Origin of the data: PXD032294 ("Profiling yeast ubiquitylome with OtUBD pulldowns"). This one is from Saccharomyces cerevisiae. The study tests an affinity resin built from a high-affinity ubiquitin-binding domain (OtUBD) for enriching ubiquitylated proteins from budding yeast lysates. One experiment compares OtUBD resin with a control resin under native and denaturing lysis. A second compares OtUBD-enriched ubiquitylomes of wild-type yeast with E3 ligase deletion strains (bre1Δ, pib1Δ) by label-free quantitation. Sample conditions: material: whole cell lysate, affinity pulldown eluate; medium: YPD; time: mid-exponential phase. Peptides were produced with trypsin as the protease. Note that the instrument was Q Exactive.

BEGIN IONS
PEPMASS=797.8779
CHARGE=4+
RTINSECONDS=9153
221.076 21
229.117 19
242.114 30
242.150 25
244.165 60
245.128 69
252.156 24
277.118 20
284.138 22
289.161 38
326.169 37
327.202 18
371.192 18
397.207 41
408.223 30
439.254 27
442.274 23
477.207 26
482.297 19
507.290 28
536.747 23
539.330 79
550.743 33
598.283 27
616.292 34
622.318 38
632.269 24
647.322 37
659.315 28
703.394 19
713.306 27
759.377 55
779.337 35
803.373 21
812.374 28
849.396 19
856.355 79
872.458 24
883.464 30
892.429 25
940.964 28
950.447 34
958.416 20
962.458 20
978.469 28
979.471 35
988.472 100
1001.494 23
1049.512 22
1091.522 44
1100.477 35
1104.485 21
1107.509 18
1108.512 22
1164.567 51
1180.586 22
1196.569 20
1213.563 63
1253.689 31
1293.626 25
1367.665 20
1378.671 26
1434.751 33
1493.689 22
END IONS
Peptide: GPDSHSFQPFLPGSIQDDVYEIHDVNFK
Assignment confidence: almost certain, 99%
Runners-up: -
Calculated monoisotopic mass: 3187.4887 Da
Error: -1.9 ppm
Share of listed intensity explained: 37%
Bond coverage: 13 of 27
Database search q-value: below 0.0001
Taxon: Saccharomyces cerevisiae
Order not shown by the fragments: G1-Q8, P12-Q16, D18-V19, N26-K28
Fragment matches:
a3	242.114
y3	408.223
b9^2	477.207
y4	507.290
b10^2	550.743
b11-H2O^2	598.283
y5	622.318
y17^3	659.315
y6	759.377
b8	856.355
y7	872.458
y17-H2O^2	979.471
y17^2	988.472
y8	1001.494
b10	1100.477
y9	1164.567
b11	1213.563
y11	1378.671
y12	1493.689